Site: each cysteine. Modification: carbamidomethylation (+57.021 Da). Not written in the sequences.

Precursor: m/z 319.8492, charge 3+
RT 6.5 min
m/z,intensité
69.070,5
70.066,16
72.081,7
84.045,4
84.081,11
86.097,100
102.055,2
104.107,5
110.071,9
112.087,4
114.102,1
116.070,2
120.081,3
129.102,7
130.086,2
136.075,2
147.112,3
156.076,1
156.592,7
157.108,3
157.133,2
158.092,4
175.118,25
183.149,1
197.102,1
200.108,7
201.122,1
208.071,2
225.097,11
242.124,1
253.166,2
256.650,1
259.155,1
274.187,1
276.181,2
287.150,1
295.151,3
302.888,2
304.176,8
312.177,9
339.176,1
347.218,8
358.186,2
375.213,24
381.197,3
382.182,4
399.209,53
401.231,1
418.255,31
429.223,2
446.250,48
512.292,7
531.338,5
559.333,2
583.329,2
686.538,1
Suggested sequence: RFAAISHR
How sure: confident, 99%
Other contenders: none in contention
PTMs: none
Mass error: -4.9 ppm
Matched intensity: 82%
Backbone bonds with an ion: 6 of 7
Species: Mus musculus
Order not fixed by the main ion series: R1-F2
Annotation: y_1 175.118 | y_2 312.177 | y_2^2+ 156.592 | y_3 399.209 | y_3^2+ 200.108 | y_4 512.292 | y_4^2+ 256.650 | y_5 583.329 | b_2 304.176 | b_3 375.213 | b_4 446.250 | b_5 559.333 | y_1-H2O 157.108 | y_1-NH3 158.092 | y_2-NH3 295.151 | y_3-H2O 381.197 | y_3-NH3 382.182 | b_2-NH3 287.150 | b_3-NH3 358.186 | b_4-NH3 429.223 | a_2 276.181 | a_3 347.218 | a_4 418.255 | a_5 531.338 | int SH-CO 197.102 | int IS 201.122 | int SH 225.097 | immonium L/I 86.097 | immonium H 110.071 | immonium R-NH3 112.087 | immonium F 120.081

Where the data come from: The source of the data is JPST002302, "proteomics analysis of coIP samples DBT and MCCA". Sample origin: Mus musculus. The sample: genotype: wild type; treatment: anti-MCCA antibody pull-down. The digesting enzyme was trypsin. How were the spectra acquired? On Q Exactive, using HCD.